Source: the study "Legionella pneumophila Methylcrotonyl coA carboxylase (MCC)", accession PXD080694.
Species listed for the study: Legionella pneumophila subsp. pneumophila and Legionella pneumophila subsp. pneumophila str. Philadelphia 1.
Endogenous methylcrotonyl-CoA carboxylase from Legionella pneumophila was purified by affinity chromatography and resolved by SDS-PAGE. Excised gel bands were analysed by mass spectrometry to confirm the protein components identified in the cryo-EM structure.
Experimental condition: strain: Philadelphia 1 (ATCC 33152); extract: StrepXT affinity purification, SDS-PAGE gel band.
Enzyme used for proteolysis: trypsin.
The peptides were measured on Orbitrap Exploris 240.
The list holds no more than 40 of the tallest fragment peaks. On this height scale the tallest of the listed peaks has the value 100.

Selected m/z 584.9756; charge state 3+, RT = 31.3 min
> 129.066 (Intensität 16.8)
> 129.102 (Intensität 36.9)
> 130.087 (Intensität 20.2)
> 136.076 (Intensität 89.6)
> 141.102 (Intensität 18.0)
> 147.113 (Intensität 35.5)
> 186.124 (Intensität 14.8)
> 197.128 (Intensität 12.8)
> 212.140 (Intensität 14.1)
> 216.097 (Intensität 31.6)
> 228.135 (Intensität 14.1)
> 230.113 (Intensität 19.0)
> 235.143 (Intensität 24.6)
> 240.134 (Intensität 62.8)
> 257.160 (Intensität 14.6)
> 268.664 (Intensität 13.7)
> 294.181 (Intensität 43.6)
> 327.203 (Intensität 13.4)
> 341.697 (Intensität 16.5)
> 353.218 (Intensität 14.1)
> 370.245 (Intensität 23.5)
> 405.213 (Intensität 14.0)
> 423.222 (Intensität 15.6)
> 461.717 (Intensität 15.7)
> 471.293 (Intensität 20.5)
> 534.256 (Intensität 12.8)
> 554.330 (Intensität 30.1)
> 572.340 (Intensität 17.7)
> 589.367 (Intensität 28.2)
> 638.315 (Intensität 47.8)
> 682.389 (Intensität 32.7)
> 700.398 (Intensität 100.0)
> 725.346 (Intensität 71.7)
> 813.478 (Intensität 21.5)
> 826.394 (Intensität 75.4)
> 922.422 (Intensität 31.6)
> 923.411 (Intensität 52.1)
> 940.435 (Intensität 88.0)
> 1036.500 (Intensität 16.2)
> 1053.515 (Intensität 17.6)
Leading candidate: (cam)-AKLTTQINTSSQEFK
Conf.: tentative, 45%
Lower-ranked matches: AK(cam)LTTQINTSSQEFK (tentative, 40%)
Same sequence; the site is what is uncertain.
Protein match: Propionyl CoA carboxylase beta subunit (lpg1827, Q5ZUH1)
Position in protein: 2-16
Protein's organism: Legionella pneumophila
Observed mass: 1751.905 Da
Ions assigned under the best match:
  147.113 y1
  294.181 y2
  423.222 y3
  638.315 y5
  725.346 y6
  826.394 y7
  940.435 y8
  1053.515 y9
  129.066 b1
  257.160 b2
  370.245 b3
  471.293 b4
  572.340 b5
  700.398 b6
  813.478 b7
  129.102 y1-H2O
  130.087 y1-NH3
  405.213 y3-H2O
  534.256 y4-NH3
  922.422 y8-H2O
  923.411 y8-NH3
  461.717 y8-H2O 2+
  1036.500 y9-NH3
  240.134 b2-NH3
  353.218 b3-NH3
  554.330 b5-H2O
  682.389 b6-H2O
  341.697 b6-H2O 2+
  216.097 internal-NT
  228.135 internal-IN
  230.113 internal-TQ